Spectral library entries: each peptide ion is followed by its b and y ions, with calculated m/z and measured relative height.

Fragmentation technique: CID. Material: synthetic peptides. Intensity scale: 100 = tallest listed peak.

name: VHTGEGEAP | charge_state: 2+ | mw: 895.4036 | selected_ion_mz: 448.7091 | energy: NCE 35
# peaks
187.108:10 (y2+),237.135:1 (b2+),316.150:1 (y3+),338.182:1 (b3+),355.659:1 (b7++),373.172:1 (y4+),391.177:20 (b8++),395.204:1 (b4+),399.175:1 (y8++),502.214:1 (y5+)
524.246:2 (b5+),559.236:1 (y6+),581.268:1 (b6+),660.284:1 (y7+),710.310:23 (b7+),781.348:100 (b8+)

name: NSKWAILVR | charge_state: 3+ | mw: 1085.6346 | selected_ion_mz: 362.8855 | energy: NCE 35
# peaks
165.592:1 (b3++),330.177:1 (b3+),387.271:100 (y3+),407.235:10 (b7++),443.287:9 (y7++),456.769:1 (b8++),486.803:12 (y8++),500.355:14 (y4+),516.257:1 (b4+),571.393:5 (y5+)
587.294:30 (b5+),700.378:13 (b6+),757.472:1 (y6+),813.462:1 (b7+),972.599:1 (y8+)

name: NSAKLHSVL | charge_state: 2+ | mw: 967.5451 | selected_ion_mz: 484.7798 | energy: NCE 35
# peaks
201.111:1 (b4++),202.082:18 (b2+),228.134:1 (y4++),231.170:9 (y2+),273.119:9 (b3+),318.202:9 (y3+),326.182:8 (b6++),348.724:1 (y6++),369.698:29 (b7++),384.242:59 (y7++)
401.214:25 (b4+),419.233:100 (b8++),427.758:40 (y8++),455.261:10 (y4+),514.298:5 (b5+),568.345:10 (y5+),651.357:24 (b6+),696.440:16 (y6+),738.389:15 (b7+),767.477:23 (y7+)
837.458:3 (b8+),854.509:2 (y8+)

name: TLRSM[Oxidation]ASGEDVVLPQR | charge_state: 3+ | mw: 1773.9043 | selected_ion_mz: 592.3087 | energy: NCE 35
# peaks
175.119:2 (y1+),186.124:1 (b3++),200.619:1 (y3++),215.139:2 (b2+),229.640:1 (b4++),257.161:2 (y4++),303.157:1 (b5++),303.178:1 (y2+),338.676:1 (b6++),356.229:3 (y6++)
371.240:1 (b3+),382.192:3 (b7++),400.230:74 (y3+),410.703:1 (b8++),413.743:2 (y7++),458.272:3 (b4+),475.224:11 (b9++),478.264:4 (y8++),506.775:4 (y9++),513.314:60 (y4+)
532.737:26 (b10++),550.291:7 (y10++),582.272:100 (b11++),605.308:3 (b5+),612.383:81 (y5+),631.806:72 (b12++),659.327:3 (y12++),676.345:2 (b6+),688.348:85 (b13++),711.451:7 (y6+)
736.874:7 (b14++),763.377:28 (b7+),780.894:3 (y14++),800.904:3 (b15++),820.398:1 (b8+),826.478:7 (y7+),837.436:2 (y15++),949.441:3 (b9+),955.521:1 (y8+),1012.542:2 (y9+)
1064.468:4 (b10+),1099.574:1 (y10+),1163.536:4 (b11+),1262.604:1 (b12+),1375.689:1 (b13+)

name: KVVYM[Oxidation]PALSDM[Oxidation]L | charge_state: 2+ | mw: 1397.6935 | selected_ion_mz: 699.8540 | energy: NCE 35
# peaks
228.171:2 (b2+),279.137:5 (y2+),327.239:5 (b3+),394.164:5 (y3+),403.217:1 (b7++),459.760:2 (b8++),481.196:22 (y4+),490.302:9 (b4+),503.276:2 (b9++),560.789:11 (b10++)
594.280:13 (y5+),634.307:100 (b11++),637.338:46 (b5+),665.317:6 (y6+),734.391:2 (b6+),762.370:56 (y7+),805.428:13 (b7+),909.406:9 (y8+),918.512:51 (b8+),1005.544:12 (b9+)
1072.469:11 (y9+),1120.571:9 (b10+),1171.537:5 (y10+),1267.606:2 (b11+),1270.606:4 (y11+)

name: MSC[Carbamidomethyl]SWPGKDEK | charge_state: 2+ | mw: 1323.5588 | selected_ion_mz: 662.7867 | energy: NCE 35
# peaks
219.080:3 (b2+),276.155:27 (y2+),337.179:1 (y6++),379.110:5 (b3+),391.182:11 (y3+),430.219:2 (y7++),466.142:5 (b4+),519.277:5 (y4+),525.213:4 (b9++),553.750:48 (y9++)
576.299:18 (y5+),589.734:9 (b10++),597.266:36 (y10++),652.222:11 (b5+),673.352:100 (y6+),749.275:3 (b6+),806.296:2 (b7+),859.431:25 (y7+),934.391:2 (b8+),946.463:27 (y8+)
1049.418:84 (b9+),1106.494:9 (y9+),1178.460:15 (b10+),1193.526:5 (y10+)

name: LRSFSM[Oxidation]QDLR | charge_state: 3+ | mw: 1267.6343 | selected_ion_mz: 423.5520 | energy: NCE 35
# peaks
175.119:8 (y1+),179.116:1 (b3++),202.119:1 (y3++),266.148:9 (y4++),270.192:7 (b2+),288.203:47 (y2+),296.166:4 (b5++),339.666:36 (y5++),357.224:3 (b3+),369.684:57 (b6++)
383.182:17 (y6++),403.230:62 (y3+),433.713:15 (b7++),456.716:1 (y7++),491.227:46 (b8++),500.232:6 (y8++),504.293:36 (b4+),531.289:100 (y4+),547.769:4 (b9++),578.282:3 (y9++)
591.325:29 (b5+),678.324:5 (y5+),738.360:9 (b6+),765.356:1 (y6+),866.419:1 (b7+),981.446:1 (b8+)

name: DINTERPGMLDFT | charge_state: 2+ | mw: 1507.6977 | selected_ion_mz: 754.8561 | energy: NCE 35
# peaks
229.118:1 (b2+),267.134:4 (y2+),343.161:2 (b3+),365.180:1 (b6++),382.161:2 (y3+),442.217:1 (b8++),444.209:3 (b4+),495.245:6 (y4+),507.737:1 (b9++),533.255:1 (y9++)
564.279:2 (b10++),573.251:7 (b5+),621.793:10 (b11++),626.285:2 (y5+),640.801:15 (y11++),683.307:4 (y6+),695.327:100 (b12++),697.343:4 (y12++),729.353:40 (b6+),780.360:39 (y7+)
826.405:1 (b7+),883.427:3 (b8+),936.461:22 (y8+),1014.467:18 (b9+),1065.503:7 (y9+),1127.551:15 (b10+),1166.551:6 (y10+),1242.578:17 (b11+),1280.594:4 (y11+),1389.647:1 (b12+)

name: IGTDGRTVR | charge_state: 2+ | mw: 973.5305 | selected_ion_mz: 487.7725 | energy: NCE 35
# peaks
171.113:2 (b2+),175.119:15 (y1+),266.172:1 (y4++),272.160:3 (b3+),274.187:2 (y2+),294.682:100 (y5++),300.659:1 (b6++),351.182:1 (b7++),352.196:5 (y6++),375.235:9 (y3+)
387.187:4 (b4+),402.720:5 (y7++),431.230:12 (y8++),444.209:2 (b5+),531.336:1 (y4+),588.358:6 (y5+),600.310:5 (b6+),701.358:3 (b7+),703.385:1 (y6+),800.426:21 (b8+)
804.432:1 (y7+),861.454:1 (y8+)

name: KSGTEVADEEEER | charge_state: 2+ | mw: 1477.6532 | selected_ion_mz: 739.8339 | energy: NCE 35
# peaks
216.134:2 (b2+),273.156:1 (b3+),304.162:36 (y2+),337.179:1 (b7++),374.203:2 (b4+),433.204:13 (y3+),439.180:2 (y7++),459.214:1 (b9++),503.246:8 (b5+),523.735:1 (b10++)
553.236:1 (y9++),562.247:23 (y4+),588.257:1 (b11++),602.314:20 (b6+),603.760:6 (y10++),632.270:1 (y11++),652.778:1 (b12++),673.352:27 (b7+),675.786:6 (y12++),691.289:94 (y5+)
788.378:56 (b8+),806.316:45 (y6+),877.353:100 (y7+),917.421:11 (b9+),976.422:57 (y8+),1046.464:12 (b10+),1105.464:23 (y9+),1175.506:35 (b11+),1206.512:10 (y10+),1263.534:42 (y11+)
1304.549:8 (b12+),1350.566:71 (y12+)

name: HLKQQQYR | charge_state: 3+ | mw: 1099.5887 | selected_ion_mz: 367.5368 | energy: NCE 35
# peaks
126.079:1 (b2++),175.119:7 (y1+),190.126:1 (b3++),251.150:33 (b2+),254.156:4 (b4++),318.185:7 (b5++),338.182:17 (y2+),361.683:100 (y5++),379.245:7 (b3+),382.214:2 (b6++)
425.730:55 (y6++),466.241:14 (y3+),482.272:33 (y7++),507.304:3 (b4+),594.299:7 (y4+),635.362:1 (b5+),722.358:7 (y5+),763.421:1 (b6+),850.453:1 (y6+),926.484:1 (b7+)